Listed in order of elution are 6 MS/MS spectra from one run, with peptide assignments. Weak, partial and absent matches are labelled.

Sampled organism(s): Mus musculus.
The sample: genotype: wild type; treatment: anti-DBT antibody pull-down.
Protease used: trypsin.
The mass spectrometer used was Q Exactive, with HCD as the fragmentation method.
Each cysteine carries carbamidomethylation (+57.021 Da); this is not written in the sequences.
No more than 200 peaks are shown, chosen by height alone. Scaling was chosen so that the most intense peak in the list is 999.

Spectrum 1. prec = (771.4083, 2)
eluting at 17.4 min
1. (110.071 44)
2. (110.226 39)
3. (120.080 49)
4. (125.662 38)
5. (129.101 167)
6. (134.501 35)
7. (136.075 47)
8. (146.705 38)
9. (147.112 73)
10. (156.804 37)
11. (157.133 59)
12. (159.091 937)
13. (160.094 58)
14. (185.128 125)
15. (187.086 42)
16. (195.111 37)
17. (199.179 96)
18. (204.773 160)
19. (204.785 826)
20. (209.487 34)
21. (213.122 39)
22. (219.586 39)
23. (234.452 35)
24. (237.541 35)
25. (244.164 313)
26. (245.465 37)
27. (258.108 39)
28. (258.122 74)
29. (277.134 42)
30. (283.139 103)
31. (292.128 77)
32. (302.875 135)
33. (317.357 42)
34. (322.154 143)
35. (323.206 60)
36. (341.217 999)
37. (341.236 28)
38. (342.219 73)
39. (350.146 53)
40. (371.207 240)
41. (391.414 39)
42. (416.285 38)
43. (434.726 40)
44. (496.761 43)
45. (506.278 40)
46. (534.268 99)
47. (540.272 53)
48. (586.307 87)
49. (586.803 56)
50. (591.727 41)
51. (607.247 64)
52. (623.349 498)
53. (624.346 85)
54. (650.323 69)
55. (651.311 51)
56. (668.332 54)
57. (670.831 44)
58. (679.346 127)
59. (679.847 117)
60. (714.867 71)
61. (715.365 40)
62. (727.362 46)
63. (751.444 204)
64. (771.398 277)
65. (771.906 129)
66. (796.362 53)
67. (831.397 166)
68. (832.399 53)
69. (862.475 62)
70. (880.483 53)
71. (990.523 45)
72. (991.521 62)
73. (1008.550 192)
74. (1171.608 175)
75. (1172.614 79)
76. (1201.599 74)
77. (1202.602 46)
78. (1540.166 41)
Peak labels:
| m/z | ion |
|---|---|
| 341.217 | y3 |
| 159.091 | imm(W) |
| 623.349 | y6 |
| 244.164 | y2 |
| 751.444 | y7 |
| 1008.550 | y9 |
| 129.101 | y1-H2O |
| 283.139 | PGQ internal |
| 534.268 | b4 |
| 624.346 | y6 isotope |
| 1201.599 | b10 |
| 342.219 | y3 isotope |
| 147.112 | y1 |
| 714.867 | y12++ |
| 991.521 | y9-NH3 |
| 323.206 | y3-H2O |
| 160.094 | imm(W) isotope |
| 880.483 | y8 |
| 120.080 | imm(F) |
| 1202.602 | b10 isotope |
| 715.365 | y12++ isotope |
| 258.108 | QQ[Deamidated] internal |
| 195.111 | PP internal |
Suggested sequence: LSWFQQ[Deamidated]KPGQPPK
Assignment confidence: 98%
Modifications: deamidation on Q6; Error: -1.1 ppm; Explained intensity: 48%; Bonds covered: 8 of 12; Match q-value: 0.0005; Order not fixed by the main ion series: S2-F4, P8-Q10

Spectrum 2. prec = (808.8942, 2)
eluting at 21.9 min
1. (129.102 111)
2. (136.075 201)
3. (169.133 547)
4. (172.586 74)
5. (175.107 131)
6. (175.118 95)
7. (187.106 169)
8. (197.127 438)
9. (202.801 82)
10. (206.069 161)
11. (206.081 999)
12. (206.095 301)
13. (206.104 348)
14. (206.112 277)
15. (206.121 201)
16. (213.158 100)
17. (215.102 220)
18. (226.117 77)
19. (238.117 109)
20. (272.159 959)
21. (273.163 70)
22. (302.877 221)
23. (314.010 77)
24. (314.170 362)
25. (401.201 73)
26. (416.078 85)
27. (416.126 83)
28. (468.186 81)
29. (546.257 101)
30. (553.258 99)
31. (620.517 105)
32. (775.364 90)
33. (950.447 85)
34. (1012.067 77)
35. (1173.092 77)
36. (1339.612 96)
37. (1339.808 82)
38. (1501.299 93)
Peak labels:
| m/z | ion |
|---|---|
| 272.159 | y3 |
| 314.170 | b3 |
| 215.102 | b2 |
| 187.106 | a2 |
| 175.107 | y2 |
| 546.257 | b5 |
| 775.364 | b7 |
| 401.201 | y4 |
| 273.163 | y3 isotope |
Suggested sequence: DVVMTQTPASVSEPVG
Assignment confidence: 90%
Modifications: none; Error: -1.5 ppm; Explained intensity: 29%; Bonds covered: 7 of 15; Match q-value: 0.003; Order not fixed by the main ion series: D1-V2, M4-T5, Q6-T7, P8-S12, V15-G16

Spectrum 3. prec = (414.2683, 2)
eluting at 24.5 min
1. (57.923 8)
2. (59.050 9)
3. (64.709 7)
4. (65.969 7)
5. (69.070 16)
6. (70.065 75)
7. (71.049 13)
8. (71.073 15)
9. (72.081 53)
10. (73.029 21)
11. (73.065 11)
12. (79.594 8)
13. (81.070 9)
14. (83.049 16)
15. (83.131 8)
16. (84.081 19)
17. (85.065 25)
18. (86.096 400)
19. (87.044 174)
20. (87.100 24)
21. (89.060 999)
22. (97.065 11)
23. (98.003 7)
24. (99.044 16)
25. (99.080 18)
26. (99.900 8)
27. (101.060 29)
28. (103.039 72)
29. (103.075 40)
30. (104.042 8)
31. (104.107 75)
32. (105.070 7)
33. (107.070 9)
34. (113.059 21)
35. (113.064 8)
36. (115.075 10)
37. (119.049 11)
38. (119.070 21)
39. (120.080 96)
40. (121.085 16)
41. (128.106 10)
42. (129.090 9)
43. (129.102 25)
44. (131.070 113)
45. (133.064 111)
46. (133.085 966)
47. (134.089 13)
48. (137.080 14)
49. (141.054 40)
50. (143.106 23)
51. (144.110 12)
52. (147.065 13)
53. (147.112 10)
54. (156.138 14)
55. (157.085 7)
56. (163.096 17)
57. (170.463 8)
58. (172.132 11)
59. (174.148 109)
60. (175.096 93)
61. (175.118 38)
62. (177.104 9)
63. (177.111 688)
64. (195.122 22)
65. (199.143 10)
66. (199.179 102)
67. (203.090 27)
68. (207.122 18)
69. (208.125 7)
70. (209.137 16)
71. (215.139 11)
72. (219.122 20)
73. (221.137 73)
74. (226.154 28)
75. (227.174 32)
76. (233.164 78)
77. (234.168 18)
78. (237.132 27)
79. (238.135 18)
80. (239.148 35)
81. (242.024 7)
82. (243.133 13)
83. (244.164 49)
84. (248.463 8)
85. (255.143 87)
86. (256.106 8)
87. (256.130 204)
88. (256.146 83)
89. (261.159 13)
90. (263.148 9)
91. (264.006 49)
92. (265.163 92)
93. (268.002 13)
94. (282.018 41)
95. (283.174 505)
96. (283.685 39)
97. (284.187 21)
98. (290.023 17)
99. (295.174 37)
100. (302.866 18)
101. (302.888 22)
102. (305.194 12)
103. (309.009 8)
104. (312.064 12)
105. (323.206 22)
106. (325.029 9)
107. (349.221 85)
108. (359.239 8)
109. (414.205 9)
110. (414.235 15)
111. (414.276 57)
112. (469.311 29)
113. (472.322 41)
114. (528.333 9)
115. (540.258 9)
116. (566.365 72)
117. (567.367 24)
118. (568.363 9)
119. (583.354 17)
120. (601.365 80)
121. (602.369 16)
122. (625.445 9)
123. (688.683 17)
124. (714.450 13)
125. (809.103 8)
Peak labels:
| m/z | ion |
|---|---|
| 86.096 | imm(L/I) |
| 199.179 | a2 |
| 601.365 | y5 |
| 472.322 | y4 |
| 175.118 | y1 |
| 227.174 | b2 |
| 87.100 | imm(L/I) isotope |
| 602.369 | y5 isotope |
| 714.450 | y6 |
| 359.239 | y3 |
Suggested sequence: LLQ[Deamidated]LLAR
Assignment confidence: 65%
Could also be: anything else (35%)

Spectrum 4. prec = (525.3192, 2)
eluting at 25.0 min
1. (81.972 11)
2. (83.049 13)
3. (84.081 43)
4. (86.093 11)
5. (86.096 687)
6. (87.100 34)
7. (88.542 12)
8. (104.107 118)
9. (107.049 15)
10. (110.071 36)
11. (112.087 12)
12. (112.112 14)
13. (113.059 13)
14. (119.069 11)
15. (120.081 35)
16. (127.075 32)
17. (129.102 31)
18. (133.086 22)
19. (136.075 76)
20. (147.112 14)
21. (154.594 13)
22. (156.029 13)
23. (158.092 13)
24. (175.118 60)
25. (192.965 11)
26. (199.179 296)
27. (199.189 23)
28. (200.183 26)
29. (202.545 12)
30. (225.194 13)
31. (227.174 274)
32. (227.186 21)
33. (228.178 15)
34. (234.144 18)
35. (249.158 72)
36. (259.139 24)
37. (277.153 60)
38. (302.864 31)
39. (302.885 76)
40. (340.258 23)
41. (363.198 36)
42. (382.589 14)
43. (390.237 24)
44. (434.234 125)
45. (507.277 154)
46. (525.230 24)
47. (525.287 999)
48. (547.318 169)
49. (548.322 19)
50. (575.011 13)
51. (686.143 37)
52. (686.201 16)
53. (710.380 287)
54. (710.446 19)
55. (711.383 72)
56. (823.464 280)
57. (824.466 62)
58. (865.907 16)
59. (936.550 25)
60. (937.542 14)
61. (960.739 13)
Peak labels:
| m/z | ion |
|---|---|
| 86.096 | imm(L/I) |
| 199.179 | a2 |
| 710.380 | y6 |
| 823.464 | y7 |
| 227.174 | b2 |
| 547.318 | y5 |
| 434.234 | y4 |
| 136.075 | imm(Y) |
| 249.158 | LY-CO internal |
| 711.383 | y6 isotope |
| 824.466 | y7 isotope |
| 277.153 | LY internal |
| 175.118 | y1 |
| 363.198 | y3 |
| 87.100 | imm(L/I) isotope |
| 200.183 | a2 isotope |
| 936.550 | y8 |
| 259.139 | y2-NH3 |
| 390.237 | LLY internal |
| 340.258 | b3 |
| 548.322 | y5 isotope |
| 228.178 | b2 isotope |
| 158.092 | y1-NH3 |
| 112.087 | imm(R-NH3) |
Suggested sequence: LLLYLASTR
Assignment confidence: 75%
Could also be: anything else (25%)

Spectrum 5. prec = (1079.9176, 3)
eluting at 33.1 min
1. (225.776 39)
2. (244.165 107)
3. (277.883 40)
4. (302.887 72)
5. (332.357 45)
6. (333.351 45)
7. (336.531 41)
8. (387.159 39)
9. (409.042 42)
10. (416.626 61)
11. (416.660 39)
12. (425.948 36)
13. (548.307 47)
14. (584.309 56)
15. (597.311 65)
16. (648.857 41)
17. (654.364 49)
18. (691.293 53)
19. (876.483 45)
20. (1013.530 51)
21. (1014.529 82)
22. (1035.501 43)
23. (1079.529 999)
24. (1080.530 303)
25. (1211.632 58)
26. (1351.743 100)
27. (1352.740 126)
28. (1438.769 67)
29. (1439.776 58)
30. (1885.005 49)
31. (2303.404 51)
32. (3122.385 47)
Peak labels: -
Suggested sequence: no confident match

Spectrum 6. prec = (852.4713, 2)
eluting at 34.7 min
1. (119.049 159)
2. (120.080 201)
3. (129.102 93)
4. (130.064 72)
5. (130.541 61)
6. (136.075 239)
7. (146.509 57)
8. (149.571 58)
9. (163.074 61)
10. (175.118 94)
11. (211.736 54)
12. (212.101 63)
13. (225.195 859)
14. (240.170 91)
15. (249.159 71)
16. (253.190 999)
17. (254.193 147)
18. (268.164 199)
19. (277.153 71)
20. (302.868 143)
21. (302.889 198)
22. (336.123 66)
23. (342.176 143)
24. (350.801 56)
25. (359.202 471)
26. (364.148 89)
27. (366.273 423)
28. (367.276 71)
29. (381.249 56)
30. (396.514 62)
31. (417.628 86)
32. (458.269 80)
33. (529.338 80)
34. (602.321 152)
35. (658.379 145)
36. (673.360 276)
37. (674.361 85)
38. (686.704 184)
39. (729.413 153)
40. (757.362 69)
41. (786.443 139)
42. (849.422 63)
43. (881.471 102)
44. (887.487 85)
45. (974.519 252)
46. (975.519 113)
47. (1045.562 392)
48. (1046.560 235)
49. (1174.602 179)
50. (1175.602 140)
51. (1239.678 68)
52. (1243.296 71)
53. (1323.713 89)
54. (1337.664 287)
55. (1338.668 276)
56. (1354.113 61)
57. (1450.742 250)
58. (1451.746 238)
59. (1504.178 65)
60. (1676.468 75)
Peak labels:
| m/z | ion |
|---|---|
| 253.190 | b2 |
| 225.195 | a2 |
| 359.202 | y3 |
| 366.273 | b3 |
| 673.360 | y7 |
| 136.075 | imm(Y) |
| 602.321 | y6 |
| 254.193 | b2 isotope |
| 342.176 | y3-NH3 |
| 786.443 | y8 |
| 175.118 | y1 |
| 674.361 | y7 isotope |
| 458.269 | y4 |
| 529.338 | b4 |
| 367.276 | b3 isotope |
| 249.159 | IY-CO internal |
| 277.153 | IY internal |
Suggested sequence: [Delta:H(2)C(2)]-LLIYSTSNLASGVPSR
Assignment confidence: 90%
Modifications: an acetaldehyde adduct on the N-terminus; Error: +1.6 ppm; Explained intensity: 44%; Bonds covered: 9 of 15; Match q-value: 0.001; Order not fixed by the main ion series: L1-L2, S5-N8, S11-G12, P14-S15